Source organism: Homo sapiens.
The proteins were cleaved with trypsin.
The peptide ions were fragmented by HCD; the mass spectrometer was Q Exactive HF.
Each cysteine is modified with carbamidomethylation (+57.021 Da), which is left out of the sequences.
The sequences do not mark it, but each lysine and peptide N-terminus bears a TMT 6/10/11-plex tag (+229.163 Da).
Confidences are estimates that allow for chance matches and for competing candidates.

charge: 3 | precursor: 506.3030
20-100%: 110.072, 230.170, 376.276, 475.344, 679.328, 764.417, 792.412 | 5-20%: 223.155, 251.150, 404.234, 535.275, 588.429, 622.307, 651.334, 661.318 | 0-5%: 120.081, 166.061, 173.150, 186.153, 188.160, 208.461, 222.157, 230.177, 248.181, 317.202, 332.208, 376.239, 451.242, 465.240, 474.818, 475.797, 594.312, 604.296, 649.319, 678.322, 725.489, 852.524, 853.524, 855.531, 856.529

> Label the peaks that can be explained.
y1: 376.276
y2: 475.344
y3: 588.429
y4: 725.489
b1: 317.202
b2: 404.234
b3: 535.275
b4: 622.307
b5: 679.328
b6: 792.412
b7^2+: 465.240
b4-H2O: 604.296
b5-H2O: 661.318
a2: 376.239
a4: 594.312
a5: 651.334
a6: 764.417
LH-CO internal: 223.155
LH internal: 251.150
immonium H: 110.072
tag ion: 230.170

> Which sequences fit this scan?
SSMSGLHLVK (very high, 99%)

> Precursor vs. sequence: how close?
The expected m/z is 506.3022, making the error +1.5 ppm.